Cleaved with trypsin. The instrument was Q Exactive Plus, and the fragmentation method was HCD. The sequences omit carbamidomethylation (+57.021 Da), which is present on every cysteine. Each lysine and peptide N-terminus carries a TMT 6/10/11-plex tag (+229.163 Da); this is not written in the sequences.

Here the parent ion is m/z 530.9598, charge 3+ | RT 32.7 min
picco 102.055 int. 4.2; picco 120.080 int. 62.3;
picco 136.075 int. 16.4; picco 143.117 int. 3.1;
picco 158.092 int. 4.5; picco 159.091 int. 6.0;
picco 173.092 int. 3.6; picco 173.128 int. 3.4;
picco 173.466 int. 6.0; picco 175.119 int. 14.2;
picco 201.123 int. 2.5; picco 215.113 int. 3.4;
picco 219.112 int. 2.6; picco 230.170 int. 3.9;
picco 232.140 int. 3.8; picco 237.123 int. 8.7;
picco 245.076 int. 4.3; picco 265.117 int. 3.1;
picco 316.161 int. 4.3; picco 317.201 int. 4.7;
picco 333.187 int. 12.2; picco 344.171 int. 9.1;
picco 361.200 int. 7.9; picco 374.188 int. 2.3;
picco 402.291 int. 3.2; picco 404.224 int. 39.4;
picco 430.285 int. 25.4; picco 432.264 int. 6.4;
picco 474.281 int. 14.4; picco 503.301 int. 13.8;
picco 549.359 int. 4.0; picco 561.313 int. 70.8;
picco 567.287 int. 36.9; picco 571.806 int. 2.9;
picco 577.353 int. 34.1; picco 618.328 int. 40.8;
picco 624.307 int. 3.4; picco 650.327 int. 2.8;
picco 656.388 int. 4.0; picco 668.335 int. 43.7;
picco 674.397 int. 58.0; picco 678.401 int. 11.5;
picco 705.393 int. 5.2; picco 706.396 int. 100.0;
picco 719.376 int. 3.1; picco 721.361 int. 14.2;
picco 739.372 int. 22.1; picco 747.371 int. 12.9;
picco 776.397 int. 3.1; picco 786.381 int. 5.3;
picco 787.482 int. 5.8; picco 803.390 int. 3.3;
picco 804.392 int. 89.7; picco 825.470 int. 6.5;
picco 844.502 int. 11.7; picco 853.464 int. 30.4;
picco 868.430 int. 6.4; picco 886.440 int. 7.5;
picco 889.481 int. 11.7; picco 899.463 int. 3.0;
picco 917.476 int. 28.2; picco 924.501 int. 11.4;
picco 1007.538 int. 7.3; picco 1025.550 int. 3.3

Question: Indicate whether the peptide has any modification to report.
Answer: The answer is no.

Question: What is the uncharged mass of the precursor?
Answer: 1589.858 Da, i.e. (m/z − 1.00728) × 3.

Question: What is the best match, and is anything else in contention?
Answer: TTADEGLLSLWR
Probability: 0.99

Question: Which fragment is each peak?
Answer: 102.055 immonium E, 158.092 y1-NH3, 159.091 immonium W, 173.092 internal TA, 173.128 internal LS-CO, 175.119 y1, 201.123 internal LS, 230.170 tag ion, 245.076 internal DE, 344.171 y2-NH3, 361.200 y2, 432.264 b2, 474.281 y3, 503.301 b3, 561.313 y4, 618.328 b4, 656.388 y5-H2O, 674.397 y5, 719.376 a5, 747.371 b5, 776.397 a6, 786.381 b6-H2O, 787.482 y6, 804.392 b6, 844.502 y7, 889.481 a7, 899.463 b7-H2O, 917.476 b7

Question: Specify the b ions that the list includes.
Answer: b2, b3, b4, b5, b6 and b7.

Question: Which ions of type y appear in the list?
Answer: y1, y2, y3, y4, y5, y6 and y7.

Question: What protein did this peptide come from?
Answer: ADP/ATP translocase (CTHT_0015330, G0S1Y8, Chaetomium thermophilum), residues 69 to 80.